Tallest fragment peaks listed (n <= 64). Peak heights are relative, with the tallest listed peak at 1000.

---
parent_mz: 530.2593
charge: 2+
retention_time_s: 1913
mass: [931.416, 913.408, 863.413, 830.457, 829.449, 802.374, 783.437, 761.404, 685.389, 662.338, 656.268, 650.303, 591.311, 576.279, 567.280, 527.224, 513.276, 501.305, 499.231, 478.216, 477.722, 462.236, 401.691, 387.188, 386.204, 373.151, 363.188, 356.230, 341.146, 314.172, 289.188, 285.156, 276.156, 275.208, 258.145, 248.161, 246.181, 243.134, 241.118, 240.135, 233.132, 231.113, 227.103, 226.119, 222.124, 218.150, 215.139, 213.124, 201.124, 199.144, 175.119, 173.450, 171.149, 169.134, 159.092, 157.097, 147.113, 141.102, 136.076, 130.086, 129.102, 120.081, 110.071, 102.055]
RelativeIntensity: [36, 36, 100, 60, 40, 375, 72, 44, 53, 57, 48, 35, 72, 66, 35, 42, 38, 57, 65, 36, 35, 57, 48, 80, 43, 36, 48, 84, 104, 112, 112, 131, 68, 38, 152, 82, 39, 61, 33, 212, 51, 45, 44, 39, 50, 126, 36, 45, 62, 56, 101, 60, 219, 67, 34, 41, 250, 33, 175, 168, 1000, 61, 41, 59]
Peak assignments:
Imm-E 102.055
y1-H2O 129.102
y1-NH3 130.086
y1 147.113
Imm-W 159.092
b2-H2O 240.135
b2-NH3 241.118
b2 258.145
y2 276.156
internal-PEN 341.146
y6++ 401.691
y3 462.236
internal-PENW 527.224
y4 576.279
internal-PENWE 656.268
y6 802.374
b7 913.408
y7 931.416
Hits:
1) KEPENWEK 99%
Modified residues: none; Chemical formula: C47H70N12O16; Monoisotopic mass: 1058.5033 Da; Precursor error: +0.7 ppm; Backbone bonds with an ion: 6 of 7; Protein match: DNA polymerase III PolC-type (polC, D5RFY0)

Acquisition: This one is from Fusobacterium nucleatum subsp. nucleatum ATCC 23726. Conditions of this sample: strain: ATCC 23726; material: cells; genome: NZ_CP028109.1. The digest was prepared with trypsin. MS2 spectra: HCD, acquired on Orbitrap Fusion.